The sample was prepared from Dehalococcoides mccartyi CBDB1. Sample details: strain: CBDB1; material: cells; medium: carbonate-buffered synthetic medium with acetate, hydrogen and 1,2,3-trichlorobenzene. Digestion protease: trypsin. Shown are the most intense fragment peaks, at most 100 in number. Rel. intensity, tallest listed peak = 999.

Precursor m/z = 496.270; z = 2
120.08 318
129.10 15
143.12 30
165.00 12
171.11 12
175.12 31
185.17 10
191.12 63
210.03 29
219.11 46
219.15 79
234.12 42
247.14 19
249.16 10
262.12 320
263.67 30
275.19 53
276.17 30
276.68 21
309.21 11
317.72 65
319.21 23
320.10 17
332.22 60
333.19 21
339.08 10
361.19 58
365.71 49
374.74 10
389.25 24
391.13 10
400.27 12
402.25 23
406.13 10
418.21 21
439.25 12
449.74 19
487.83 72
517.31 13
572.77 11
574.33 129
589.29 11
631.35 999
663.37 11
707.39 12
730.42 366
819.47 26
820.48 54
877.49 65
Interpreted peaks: 175.12 is y1; 247.14 is b2; 361.19 is b3; 631.35 is b6; 219.15 is a2; 333.19 is a3; 120.08 is imm(F)
ID: FVNAKAEGR 75%; none of these 25%
Precursor neutral mass: 990.525 Da